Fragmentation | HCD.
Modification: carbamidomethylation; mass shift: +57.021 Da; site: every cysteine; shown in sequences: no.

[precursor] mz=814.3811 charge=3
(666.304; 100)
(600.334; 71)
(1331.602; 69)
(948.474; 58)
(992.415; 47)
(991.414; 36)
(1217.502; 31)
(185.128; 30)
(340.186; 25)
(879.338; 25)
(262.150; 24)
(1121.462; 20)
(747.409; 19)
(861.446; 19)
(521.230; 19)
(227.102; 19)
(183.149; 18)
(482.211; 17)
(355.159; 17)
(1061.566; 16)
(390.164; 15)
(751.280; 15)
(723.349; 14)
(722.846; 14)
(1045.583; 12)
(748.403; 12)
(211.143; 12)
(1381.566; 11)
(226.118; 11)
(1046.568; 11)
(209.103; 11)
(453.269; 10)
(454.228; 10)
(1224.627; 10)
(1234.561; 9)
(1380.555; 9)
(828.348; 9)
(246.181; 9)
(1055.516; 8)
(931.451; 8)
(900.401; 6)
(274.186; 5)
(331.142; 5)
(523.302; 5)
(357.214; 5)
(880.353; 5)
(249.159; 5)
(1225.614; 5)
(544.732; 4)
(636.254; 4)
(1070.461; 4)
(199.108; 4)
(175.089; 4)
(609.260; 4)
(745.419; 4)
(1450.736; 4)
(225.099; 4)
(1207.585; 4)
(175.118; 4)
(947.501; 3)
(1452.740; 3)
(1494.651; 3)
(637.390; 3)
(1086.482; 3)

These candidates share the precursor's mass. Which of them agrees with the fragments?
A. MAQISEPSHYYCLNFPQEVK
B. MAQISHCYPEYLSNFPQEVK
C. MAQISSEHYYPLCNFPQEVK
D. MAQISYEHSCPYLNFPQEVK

Answer: B, MAQISHCYPEYLSNFPQEVK.

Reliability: high, 99%
Fragment annotation: 600.334 is y5; 948.474 is y8; 991.414 is b8; 1217.502 is b10; 747.409 is y6; 861.446 is y7; 355.159 is internal-PQE; 1061.566 is y9; 390.164 is internal-YPE; 1381.566 is b11 13C; 454.228 is internal-PQEV; 1224.627 is y10; 1380.555 is b11; 828.348 is b7; 246.181 is y2; 931.451 is y8-NH3; 331.142 is b3; 357.214 is y3-H2O; 544.732 is b9^2; 1070.461 is b9-H2O; 175.089 is a2; 609.260 is b10^2; 1450.736 is y12; 1207.585 is y10-NH3